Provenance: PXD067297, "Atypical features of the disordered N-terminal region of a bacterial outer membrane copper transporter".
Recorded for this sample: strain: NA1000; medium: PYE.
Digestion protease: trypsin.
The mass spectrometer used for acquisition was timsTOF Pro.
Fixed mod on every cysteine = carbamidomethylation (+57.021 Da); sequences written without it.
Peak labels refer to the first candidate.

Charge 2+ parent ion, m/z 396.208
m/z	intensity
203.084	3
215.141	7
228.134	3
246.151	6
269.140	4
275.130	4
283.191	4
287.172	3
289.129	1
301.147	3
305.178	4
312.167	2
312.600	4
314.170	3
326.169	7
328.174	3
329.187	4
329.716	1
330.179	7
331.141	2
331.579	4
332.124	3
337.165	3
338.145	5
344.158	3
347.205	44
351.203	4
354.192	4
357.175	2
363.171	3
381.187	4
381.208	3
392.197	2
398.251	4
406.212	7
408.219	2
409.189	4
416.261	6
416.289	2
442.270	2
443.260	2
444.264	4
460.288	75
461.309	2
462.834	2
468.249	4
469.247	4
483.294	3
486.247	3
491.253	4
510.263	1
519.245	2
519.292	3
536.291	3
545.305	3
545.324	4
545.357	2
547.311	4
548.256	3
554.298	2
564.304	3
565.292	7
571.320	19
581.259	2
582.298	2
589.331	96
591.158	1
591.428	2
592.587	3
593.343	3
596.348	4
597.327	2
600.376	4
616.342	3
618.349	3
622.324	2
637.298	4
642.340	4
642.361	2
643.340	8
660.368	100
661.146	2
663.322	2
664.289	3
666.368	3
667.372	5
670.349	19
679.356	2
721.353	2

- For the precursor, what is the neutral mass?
  The calculation (m/z − 1.00728) × 2 returns 790.401 Da.

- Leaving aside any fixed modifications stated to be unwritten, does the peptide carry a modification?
  No reportable modification.

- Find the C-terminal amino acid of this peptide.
  That is arginine (R).

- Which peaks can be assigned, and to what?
  347.205,y3 +TAR
460.288,y4 +I
589.331,y5 +E
660.368,y6 +A
203.084,b2 +MA
332.124,b3 +E
329.187,y3-H2O
330.179,y3-NH3
442.270,y4-H2O
443.260,y4-NH3
571.320,y5-H2O
642.361,y6-H2O
643.340,y6-NH3
215.141,internal IT
314.170,internal AEI

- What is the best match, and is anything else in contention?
  MAEITAR
Probability correct: 98%

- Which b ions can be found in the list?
  b2 and b3.

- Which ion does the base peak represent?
  What appears at m/z 660.368 is y6, namely the last 6 residues (AEITAR), charge 1+.

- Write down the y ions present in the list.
  y3, y4, y5 and y6.